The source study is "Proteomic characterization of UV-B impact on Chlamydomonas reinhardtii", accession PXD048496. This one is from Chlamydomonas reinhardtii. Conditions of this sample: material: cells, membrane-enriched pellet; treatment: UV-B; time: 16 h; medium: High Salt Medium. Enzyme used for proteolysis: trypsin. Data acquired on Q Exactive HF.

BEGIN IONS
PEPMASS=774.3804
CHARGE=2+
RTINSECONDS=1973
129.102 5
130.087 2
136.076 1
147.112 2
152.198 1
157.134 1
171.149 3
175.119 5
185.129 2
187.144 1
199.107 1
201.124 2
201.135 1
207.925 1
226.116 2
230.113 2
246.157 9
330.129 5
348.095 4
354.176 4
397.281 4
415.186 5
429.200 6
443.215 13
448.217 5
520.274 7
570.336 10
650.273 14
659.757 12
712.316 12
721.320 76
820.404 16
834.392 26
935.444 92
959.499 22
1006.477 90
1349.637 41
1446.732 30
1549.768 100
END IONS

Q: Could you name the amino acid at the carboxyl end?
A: Arginine, symbol R.

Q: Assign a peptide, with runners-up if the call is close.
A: VVDDLATIASDSDAR
Chance of being right: 99%

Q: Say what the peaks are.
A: 157.134: internal LA-CO | 171.149: a2 | 175.119: y1 | 185.129: internal LA | 246.157: y2 | 330.129: internal VDD | 415.186: internal DDLA | 429.200: b4 | 443.215: internal VDDL | 448.217: y4 | 650.273: y6 | 721.320: y7 | 834.392: y8 | 935.444: y9 | 1006.477: y10 | 1349.637: y13

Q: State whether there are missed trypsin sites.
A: Zero.

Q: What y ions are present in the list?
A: y1, y2, y4, y6, y7, y8, y9, y10 and y13.